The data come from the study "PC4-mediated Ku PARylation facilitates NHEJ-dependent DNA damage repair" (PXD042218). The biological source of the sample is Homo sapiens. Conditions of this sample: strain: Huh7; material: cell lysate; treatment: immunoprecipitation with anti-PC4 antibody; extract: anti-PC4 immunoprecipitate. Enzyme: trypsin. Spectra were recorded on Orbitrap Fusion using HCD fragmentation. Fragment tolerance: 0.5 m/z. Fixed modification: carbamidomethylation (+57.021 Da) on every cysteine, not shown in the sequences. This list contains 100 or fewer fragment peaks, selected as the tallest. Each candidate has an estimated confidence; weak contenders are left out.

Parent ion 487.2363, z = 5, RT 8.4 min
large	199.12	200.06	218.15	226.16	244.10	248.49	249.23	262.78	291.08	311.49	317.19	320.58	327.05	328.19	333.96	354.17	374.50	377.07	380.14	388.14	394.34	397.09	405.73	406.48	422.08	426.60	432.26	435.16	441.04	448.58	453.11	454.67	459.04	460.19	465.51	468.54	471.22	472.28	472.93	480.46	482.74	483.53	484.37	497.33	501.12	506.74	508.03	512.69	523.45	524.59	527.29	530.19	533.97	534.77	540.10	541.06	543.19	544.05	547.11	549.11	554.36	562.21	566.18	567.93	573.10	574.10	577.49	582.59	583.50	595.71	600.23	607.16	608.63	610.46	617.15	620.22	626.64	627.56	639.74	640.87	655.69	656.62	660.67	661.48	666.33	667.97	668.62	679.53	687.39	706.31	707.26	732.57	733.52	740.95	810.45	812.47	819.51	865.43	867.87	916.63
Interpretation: GSKGGHGAASPSEKGAHPSGGADDVAK - 99%
Modified residues: none; Theoretical neutral mass: 2431.1476 Da; Precursor error: -1.0 ppm; Backbone bonds with an ion: 10 of 26; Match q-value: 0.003; Protein's organism: Homo sapiens; Neutral mass: 2431.145 Da; Order not shown by the fragments: G1-A8, A9-S10, P11-E13, G15-H17, G20-D23, A26-K27
Peak identities:
y14^2+	655.69
y9	819.51
y10	916.63
y2	218.15
y8	732.57
b10	810.45
b14^2+	626.64
b8^2+	327.05
y4	432.26
y3	317.19